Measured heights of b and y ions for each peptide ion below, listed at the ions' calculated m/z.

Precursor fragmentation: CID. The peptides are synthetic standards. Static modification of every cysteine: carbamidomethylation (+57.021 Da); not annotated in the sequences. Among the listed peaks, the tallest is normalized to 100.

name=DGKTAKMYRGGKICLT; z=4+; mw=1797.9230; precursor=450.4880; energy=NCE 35
Ion m/z      rel. int. %  annotation
151.079      1            b_3²⁺
173.056      2            b_2
201.115      2            b_6³⁺
233.150      3            y_2
237.121      1            b_5²⁺
244.795      1            b_7³⁺
299.150      1            b_8³⁺
301.151      5            b_3
301.169      5            b_6²⁺
302.173      4            y_8³⁺
346.194      2            y_6²⁺
351.183      12           b_9³⁺
356.527      4            y_9³⁺
366.689      4            b_7²⁺
370.190      3            b_10³⁺
389.198      3            b_11³⁺
393.180      24           y_3
400.207      18           y_10³⁺
402.198      10           b_4
442.906      8            y_11³⁺
452.755      1            y_8²⁺
466.585      4            y_12³⁺
469.591      12           b_13³⁺
473.235      9            b_5
500.267      23           y_13³⁺
522.934      49           b_14³⁺
526.271      17           b_9²⁺
534.287      37           y_9²⁺
542.965      27           y_14³⁺
554.782      35           b_10²⁺
560.629      100          b_15³⁺
561.973      81           y_15³⁺
583.293      6            b_11²⁺
599.807      86           y_10²⁺
601.330      30           b_6
634.359      2            y_5
647.340      7            b_12²⁺
663.855      7            y_11²⁺
691.381      3            y_6
699.373      2            y_12²⁺
703.882      11           b_13²⁺
732.371      1            b_7
748.402      2            y_7
749.897      2            y_13²⁺
783.898      2            b_14²⁺
813.945      1            y_14²⁺
904.503      1            y_8
1051.535     1            b_9
1108.557     1            b_10
//

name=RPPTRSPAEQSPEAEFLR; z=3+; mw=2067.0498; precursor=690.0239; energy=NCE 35
Ion m/z      rel. int. %  annotation
218.139      1            y_3²⁺
226.634      1            b_4²⁺
254.161      3            b_2
288.203      2            y_2
304.685      5            b_5²⁺
318.179      1            y_5²⁺
348.201      5            b_6²⁺
351.214      1            b_3
382.701      1            y_6²⁺
396.727      1            b_7²⁺
431.227      12           y_7²⁺
432.246      4            b_8²⁺
435.271      26           y_3
452.262      3            b_4
474.743      3            y_8²⁺
496.767      37           b_9²⁺
560.797      13           b_10²⁺
564.314      6            y_4
603.293      2            y_10²⁺
604.313      13           b_11²⁺
608.363      5            b_5
635.351      41           y_5
652.839      5            b_12²⁺
687.338      1            y_12²⁺
695.395      4            b_6
717.360      41           b_13²⁺
730.854      2            y_13²⁺
752.879      17           b_14²⁺
764.394      6            y_6
792.448      2            b_7
808.905      15           y_14²⁺
817.400      100          b_15²⁺
859.429      3            y_15²⁺
861.446      46           y_7
863.485      6            b_8
890.934      43           b_16²⁺
947.476      58           b_17²⁺
948.479      43           y_8
992.527      2            b_9
1076.537     22           y_9
1120.586     1            b_10
1205.580     3            y_10
1207.618     1            b_11
1276.617     1            y_11
1373.670     8            y_12
1460.702     3            y_13
//

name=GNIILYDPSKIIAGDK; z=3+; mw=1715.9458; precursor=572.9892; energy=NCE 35
Ion m/z      rel. int. %  annotation
172.072      4            b_2
252.145      1            y_5²⁺
262.140      1            y_2
285.156      17           b_3
308.687      1            y_6²⁺
319.161      2            y_3
390.198      4            y_4
398.240      11           b_4
416.250      1            y_8²⁺
464.777      3            y_9²⁺
503.282      2            y_5
511.324      9            b_5
522.290      6            y_10²⁺
551.301      2            b_10²⁺
603.822      36           y_11²⁺
607.843      3            b_11²⁺
616.366      1            y_6
660.364      65           y_12²⁺
664.385      3            b_12²⁺
674.387      2            b_6
699.903      2            b_13²⁺
716.906      100          y_13²⁺
728.414      1            b_14²⁺
744.461      1            y_7
773.448      28           y_14²⁺
785.927      1            b_15²⁺
789.414      1            b_7
830.469      1            y_15²⁺
831.493      1            y_8
886.467      1            b_8
928.546      1            y_9
973.499      1            b_9
1043.573     1            y_10
1101.594     1            b_10
1214.678     1            b_11
//